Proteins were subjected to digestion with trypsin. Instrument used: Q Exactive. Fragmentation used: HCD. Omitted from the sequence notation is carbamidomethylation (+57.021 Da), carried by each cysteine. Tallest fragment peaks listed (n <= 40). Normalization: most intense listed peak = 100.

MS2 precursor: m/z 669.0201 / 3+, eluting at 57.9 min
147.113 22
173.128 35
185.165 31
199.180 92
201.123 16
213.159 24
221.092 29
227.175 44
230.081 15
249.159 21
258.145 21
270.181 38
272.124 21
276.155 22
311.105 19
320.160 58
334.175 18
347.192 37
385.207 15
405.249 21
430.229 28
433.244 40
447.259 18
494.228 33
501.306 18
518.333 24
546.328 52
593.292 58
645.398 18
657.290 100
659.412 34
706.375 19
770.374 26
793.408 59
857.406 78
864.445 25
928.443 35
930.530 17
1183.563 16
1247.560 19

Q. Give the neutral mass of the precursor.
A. Using (m/z − 1.00728) × 3, the mass is 2004.038 Da.

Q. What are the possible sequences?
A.
1. LLYGVLVGDFASIYM(ox)AEK [99%]

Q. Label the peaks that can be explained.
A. y1 at 147.11, y2 at 276.16, y3 at 347.19, y4 at 494.23, y5 at 657.29, y6 at 770.37, y7 at 857.41, y8 at 928.44, y11 at 1247.56, b2 at 227.18, b4 at 447.26, b5 at 546.33, b6 at 659.41, b9 at 930.53, y2-H2O at 258.15, y4-CH4SO at 430.23, y5-CH4SO at 593.29, y6-CH4SO at 706.38, y7-CH4SO at 793.41, y8-CH4SO at 864.45, y11-CH4SO at 1183.56, a2 at 199.18, a5 at 518.33, SI-CO internal at 173.13, VL-CO internal at 185.17, SI internal at 201.12, VL internal at 213.16, YG internal at 221.09, GVL internal at 270.18, VGD internal at 272.12, YM(ox) internal at 311.11, YGV internal at 320.16, LYG internal at 334.18, LVGD internal at 385.21, LYGV internal at 433.24